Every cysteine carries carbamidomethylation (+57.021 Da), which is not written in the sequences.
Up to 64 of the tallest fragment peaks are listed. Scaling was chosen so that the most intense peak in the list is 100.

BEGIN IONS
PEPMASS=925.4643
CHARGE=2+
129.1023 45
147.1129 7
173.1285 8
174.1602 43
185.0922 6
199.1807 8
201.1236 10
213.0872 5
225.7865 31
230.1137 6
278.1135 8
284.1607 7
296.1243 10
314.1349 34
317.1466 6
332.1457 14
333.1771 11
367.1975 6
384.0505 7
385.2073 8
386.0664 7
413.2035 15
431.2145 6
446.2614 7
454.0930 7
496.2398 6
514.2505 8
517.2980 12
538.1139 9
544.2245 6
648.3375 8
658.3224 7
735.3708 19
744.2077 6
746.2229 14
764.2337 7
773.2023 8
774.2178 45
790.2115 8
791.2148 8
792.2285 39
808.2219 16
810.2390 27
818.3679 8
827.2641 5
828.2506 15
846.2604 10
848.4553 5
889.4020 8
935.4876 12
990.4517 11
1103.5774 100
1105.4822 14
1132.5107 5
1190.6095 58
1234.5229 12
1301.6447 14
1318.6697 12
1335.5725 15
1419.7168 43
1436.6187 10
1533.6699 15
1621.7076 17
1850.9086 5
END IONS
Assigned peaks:
mz,ion
147.1129,y1
333.1771,y3
446.2614,y4
517.2980,y5
648.3375,y6
735.3708,y7
848.4553,y8
935.4876,y9
1103.5774,y11
1190.6095,y12
1318.6697,y13
1419.7168,y14
332.1457,b3
431.2145,b4
129.1023,y1-H2O
1301.6447,y13-NH3
213.0872,b2-H2O
314.1349,b3-H2O
413.2035,b4-H2O
514.2505,b5-H2O
173.1285,int. TV-CO
185.0922,int. SP
201.1236,int. TV
230.1137,int. TQ
317.1466,int. TQS
Leading candidate: ETTVTQSPASLSMAIGEK (0.99)
PTMs: none
Formula: C77H132N20O30S
Matched intensity: 49%
Bond coverage: 13 of 17
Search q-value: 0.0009
Neutral mass: 1848.914 Da
Specificity: one end was not made by the enzyme
Stretches of unproven order: E1-T3, P8-A9, G16-E17

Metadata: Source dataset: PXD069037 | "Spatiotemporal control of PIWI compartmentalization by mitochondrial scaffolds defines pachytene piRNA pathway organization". The sample was sourced from Mus musculus. Sample details: material: testis; genotype: wild type; time: adult; extract: immunoprecipitate. Protein cleavage by trypsin. Measurements were performed with Q Exactive as the instrument. Fragment m/z values are singly charged equivalents where a charge could be assigned, and as recorded otherwise.